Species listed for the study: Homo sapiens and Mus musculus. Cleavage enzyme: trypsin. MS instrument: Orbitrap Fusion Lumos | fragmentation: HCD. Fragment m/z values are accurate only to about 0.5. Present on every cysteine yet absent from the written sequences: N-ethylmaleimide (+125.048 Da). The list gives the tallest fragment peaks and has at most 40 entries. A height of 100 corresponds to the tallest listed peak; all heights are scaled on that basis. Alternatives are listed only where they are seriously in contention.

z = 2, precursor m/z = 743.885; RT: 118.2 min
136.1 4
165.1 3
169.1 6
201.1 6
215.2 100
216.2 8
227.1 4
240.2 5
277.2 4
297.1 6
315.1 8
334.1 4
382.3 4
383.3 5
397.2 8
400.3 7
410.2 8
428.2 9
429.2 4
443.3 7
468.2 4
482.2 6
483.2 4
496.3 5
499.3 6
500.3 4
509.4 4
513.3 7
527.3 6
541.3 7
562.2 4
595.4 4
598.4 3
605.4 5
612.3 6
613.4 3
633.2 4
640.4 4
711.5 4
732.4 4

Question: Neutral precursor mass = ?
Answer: 1485.755 Da, obtained as 2 × (m/z − 1.00728).

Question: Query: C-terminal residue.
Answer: It is valine (V).

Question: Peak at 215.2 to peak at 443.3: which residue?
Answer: A residue mass of 228.1, that of cysteine (C) with N-ethylmaleimide, matches the observed gap of 228.1.

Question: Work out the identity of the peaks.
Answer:
215.2  y2 +PV
443.3  y3 +C
315.1  b4
428.2  b5 +L
541.3  b6 +I
640.4  b7 +V
711.5  b8 +A
482.2  y4-H2O
297.1  b4-H2O
410.2  b5-H2O
400.3  a5
513.3  a6

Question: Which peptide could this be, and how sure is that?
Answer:
1. LGGSLIVAFEGCPV (confident)

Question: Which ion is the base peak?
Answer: m/z 215.2 is labelled y2, which refers to the last 2 residues (PV), charge 1+.

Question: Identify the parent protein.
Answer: Destrin (DSTN, P60981, Homo sapiens), residues 152 to 165.